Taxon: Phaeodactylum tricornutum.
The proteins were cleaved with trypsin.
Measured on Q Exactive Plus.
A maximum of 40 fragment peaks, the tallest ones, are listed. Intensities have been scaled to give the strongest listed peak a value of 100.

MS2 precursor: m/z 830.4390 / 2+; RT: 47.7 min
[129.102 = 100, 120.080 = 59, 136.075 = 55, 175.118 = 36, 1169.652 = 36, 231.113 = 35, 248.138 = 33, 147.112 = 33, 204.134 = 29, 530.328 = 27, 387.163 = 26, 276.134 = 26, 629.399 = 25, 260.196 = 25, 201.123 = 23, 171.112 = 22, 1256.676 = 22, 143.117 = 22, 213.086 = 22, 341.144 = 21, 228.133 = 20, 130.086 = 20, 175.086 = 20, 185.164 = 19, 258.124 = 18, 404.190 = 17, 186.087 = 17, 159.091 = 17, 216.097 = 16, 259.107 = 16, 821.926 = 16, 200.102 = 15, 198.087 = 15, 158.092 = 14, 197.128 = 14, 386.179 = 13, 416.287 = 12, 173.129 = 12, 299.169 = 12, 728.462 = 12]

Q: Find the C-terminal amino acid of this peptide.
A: Residue: lysine (K).

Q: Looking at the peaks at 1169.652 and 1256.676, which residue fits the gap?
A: Observed 87.024, residue mass 87.032, matched to serine (S).

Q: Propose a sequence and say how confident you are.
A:
#1 QFQSPDQTVVNGVLK (99%)

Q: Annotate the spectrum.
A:
F immonium: 120.080
y1-H2O: 129.102
y1-NH3: 130.086
y1: 147.112
internal TV-CO: 173.129
internal QS-H2O: 198.087
internal TV: 201.123
internal PD: 213.086
internal QS: 216.097
a2: 248.138
b2-H2O: 258.124
b2-NH3: 259.107
y2: 260.196
b2: 276.134
internal PDQ: 341.144
b3-H2O: 386.179
b3-NH3: 387.163
b3: 404.190
y4: 416.287
y5: 530.328
y6: 629.399
y7: 728.462
precursor-NH3(2+): 821.926
y11: 1169.652
y12: 1256.676

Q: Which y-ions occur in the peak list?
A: y1, y2, y4, y5, y6, y7, y11 and y12.

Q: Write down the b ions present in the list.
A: b2 and b3.